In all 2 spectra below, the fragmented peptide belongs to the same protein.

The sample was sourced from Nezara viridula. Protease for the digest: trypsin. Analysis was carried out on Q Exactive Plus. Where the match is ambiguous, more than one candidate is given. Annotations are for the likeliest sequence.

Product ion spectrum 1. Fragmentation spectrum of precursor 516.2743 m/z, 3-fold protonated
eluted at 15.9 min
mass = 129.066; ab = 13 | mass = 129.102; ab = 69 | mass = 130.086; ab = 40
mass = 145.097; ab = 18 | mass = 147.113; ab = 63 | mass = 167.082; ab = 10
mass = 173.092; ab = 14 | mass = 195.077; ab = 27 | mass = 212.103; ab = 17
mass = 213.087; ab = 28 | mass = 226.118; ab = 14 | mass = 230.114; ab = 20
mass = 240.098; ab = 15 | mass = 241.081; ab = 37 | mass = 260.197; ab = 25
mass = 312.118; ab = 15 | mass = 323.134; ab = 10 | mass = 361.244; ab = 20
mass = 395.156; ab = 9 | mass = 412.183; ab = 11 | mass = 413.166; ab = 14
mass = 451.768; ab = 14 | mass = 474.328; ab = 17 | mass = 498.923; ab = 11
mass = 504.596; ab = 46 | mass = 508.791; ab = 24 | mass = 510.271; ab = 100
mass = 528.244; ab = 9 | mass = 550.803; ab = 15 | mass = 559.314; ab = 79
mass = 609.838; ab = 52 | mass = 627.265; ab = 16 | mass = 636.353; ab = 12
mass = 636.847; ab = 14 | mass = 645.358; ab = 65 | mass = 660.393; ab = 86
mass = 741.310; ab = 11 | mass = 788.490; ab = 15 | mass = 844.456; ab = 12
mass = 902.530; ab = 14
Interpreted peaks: 147.11 [y1] | 260.20 [y2] | 361.24 [y3] | 474.33 [y4] | 660.39 [y6] | 788.49 [y7] | 902.53 [y8] | 451.77 [y8++] | 508.79 [y9++] | 559.31 [y10++] | 609.84 [y11++] | 645.36 [y12++] | 129.10 [y1-H2O] | 130.09 [y1-NH3] | 550.80 [y10-NH3++] | 636.35 [y12-H2O++] | 636.85 [y12-NH3++] | 240.10 [b2-H2O] | 241.08 [b2-NH3] | 312.12 [b3-NH3] | 412.18 [b4-H2O] | 413.17 [b4-NH3] | 741.31 [b7-H2O] | 528.24 [b10-H2O++] | 230.11 [a2] | 510.27 [precursor-H2O+++] | 145.10 [int(AT-CO)] | 173.09 [int(AT)]
Best hit: QEATTNNKGEITLK
Confidence in the match: 0.99
Close rivals: none in contention

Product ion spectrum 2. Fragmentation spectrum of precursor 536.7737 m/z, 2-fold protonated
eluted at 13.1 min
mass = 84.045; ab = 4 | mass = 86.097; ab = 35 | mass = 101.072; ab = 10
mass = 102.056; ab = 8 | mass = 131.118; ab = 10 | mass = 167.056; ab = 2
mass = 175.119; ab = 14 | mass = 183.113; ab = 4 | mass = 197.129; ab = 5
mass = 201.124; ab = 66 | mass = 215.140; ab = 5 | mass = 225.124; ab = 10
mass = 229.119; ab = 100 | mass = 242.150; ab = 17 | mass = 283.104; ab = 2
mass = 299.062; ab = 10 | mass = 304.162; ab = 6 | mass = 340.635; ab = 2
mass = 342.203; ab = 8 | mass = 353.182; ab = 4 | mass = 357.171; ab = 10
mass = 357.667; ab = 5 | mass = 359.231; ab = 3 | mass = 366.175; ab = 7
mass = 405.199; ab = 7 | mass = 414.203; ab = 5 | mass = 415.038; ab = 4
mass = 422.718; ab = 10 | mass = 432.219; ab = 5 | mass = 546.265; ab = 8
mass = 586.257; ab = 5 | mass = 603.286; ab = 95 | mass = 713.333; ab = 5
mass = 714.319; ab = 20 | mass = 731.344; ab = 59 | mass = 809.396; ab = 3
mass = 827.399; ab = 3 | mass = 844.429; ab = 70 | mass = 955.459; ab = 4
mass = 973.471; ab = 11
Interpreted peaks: 175.12 [y1] | 304.16 [y2] | 432.22 [y3] | 546.27 [y4] | 603.29 [y5] | 731.34 [y6] | 366.18 [y6++] | 844.43 [y7] | 422.72 [y7++] | 973.47 [y8] | 229.12 [b2] | 342.20 [b3] | 586.26 [y5-NH3] | 713.33 [y6-H2O] | 714.32 [y6-NH3] | 357.17 [y6-H2O++] | 827.40 [y7-NH3] | 955.46 [y8-H2O] | 201.12 [a2] | 242.15 [int(LQ)] | 84.05 [imm. E-H2O] | 86.10 [imm. L/I] | 101.07 [imm. Q] | 102.06 [imm. E]
Best hit: VELQGNQER
Confidence in the match: 0.99
Close rivals: none in contention

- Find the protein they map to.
  IGF-II mRNA-binding protein (NEZAVI_LOCUS5128, A0A9P0H3Q6).

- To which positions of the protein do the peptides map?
  VELQGNQER (98-106), QEATTNNKGEITLK (203-216).

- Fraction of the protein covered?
  That is 23 of 563 residues, so 4%.